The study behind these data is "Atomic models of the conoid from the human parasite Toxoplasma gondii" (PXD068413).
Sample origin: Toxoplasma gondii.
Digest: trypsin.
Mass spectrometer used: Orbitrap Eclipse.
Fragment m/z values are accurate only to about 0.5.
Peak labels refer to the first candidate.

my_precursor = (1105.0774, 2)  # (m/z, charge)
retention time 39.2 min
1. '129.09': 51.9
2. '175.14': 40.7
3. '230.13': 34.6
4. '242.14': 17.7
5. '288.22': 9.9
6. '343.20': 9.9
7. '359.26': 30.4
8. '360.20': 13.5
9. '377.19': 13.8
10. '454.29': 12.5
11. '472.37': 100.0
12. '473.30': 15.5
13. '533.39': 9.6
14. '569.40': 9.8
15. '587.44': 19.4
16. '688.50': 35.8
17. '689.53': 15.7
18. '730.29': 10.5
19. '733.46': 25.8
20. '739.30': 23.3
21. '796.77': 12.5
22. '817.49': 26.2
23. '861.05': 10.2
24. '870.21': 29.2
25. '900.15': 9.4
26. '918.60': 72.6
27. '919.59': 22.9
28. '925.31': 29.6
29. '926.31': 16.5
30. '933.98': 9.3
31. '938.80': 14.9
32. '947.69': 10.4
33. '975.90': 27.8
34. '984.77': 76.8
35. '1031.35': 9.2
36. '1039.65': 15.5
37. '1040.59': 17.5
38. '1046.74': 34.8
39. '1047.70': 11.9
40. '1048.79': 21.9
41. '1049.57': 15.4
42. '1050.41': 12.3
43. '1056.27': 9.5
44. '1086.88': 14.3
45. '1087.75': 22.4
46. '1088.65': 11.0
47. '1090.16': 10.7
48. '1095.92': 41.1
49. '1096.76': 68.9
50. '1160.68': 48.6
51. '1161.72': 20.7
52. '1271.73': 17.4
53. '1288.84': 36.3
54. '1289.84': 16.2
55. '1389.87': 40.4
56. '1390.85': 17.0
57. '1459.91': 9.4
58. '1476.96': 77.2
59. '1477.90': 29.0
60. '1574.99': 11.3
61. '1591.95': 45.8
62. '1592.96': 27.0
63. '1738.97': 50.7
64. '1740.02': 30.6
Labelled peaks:
175.14 y1
288.22 y2
359.26 y3
472.37 y4
587.44 y5
688.50 y6
817.49 y7
918.60 y8
1046.74 y9
1160.68 y10
1288.84 y11
1389.87 y12
1476.96 y13
739.30 y13 2+
1591.95 y14
796.77 y14 2+
1738.97 y15
870.21 y15 2+
933.98 y16 2+
984.77 y17 2+
1048.79 y18 2+
242.14 b2
343.20 b3
733.46 b6
569.40 y5-H2O
1271.73 y11-NH3
1459.91 y13-NH3
1039.65 y18-H2O 2+
454.29 b4-NH3
1095.92 prec-H2O 2+
473.30 y4 isotope
689.53 y6 isotope
919.59 y8 isotope
1047.70 y9 isotope
1161.72 y10 isotope
1289.84 y11 isotope
1390.85 y12 isotope
1477.90 y13 isotope
1592.96 y14 isotope
1740.02 y15 isotope
Matches:
#1 LKTQFDSTQNKTETDIALR (confidence 99%)
Modifications: none; Formula: C94H157N27O34; Precursor mass error: +0.7 ppm; Cleavages seen: 18 of 18; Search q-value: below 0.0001; Protein match: Uncharacterized protein (TGME49_239300, S8GG84); Position in protein: 369-387; Protein's organism: Toxoplasma gondii; Measured neutral mass: 2208.140 Da